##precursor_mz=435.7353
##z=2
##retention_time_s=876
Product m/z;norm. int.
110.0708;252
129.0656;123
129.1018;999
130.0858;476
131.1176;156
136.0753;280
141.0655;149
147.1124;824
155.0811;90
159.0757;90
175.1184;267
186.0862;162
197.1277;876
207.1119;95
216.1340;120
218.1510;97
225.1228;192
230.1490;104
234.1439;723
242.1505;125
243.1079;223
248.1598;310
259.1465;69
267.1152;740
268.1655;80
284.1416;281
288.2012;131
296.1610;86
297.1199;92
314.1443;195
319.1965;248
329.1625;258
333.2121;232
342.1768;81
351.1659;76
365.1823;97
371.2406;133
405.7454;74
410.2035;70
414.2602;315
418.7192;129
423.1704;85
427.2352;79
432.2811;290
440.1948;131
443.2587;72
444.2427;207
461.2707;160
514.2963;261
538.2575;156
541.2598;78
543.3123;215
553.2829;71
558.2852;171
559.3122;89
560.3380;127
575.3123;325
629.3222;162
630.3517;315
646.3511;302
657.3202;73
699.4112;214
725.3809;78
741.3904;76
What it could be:
1) [Glu->pyro-Glu]-ELANQVSK (prob. 75%)
Precursor neutral mass: 869.456 Da
Fragment matches: y1-H2O+ = 129.10, a2+ = 197.13, y1+ = 147.11, y2+ = 234.14, y1-NH3+ = 130.09, y5+ = 575.31, y6+ = 646.35, y3+ = 333.21, y4-NH3+ = 444.24, internal-ANQ = 314.14, b2+ = 225.12, y5-NH3+ = 558.29, y6-NH3+ = 629.32, y4+ = 461.27, b5+ = 538.26, y2-H2O+ = 216.13, b2-H2O+ = 207.11, b3+ = 296.16, internal-NQV = 342.18, a3+ = 268.17, y4-H2O+ = 443.26, b4+ = 410.20

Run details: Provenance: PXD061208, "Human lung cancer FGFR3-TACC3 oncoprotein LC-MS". The sample is from Homo sapiens. Sample conditions: strain: A549; material: cell lysate immunoprecipitate; genotype: FGFR3 overexpression; extract: anti-FLAG immunoprecipitation. Cleavage enzyme: trypsin. Spectra were acquired by HCD fragmentation; the instrument was Orbitrap Exploris 480.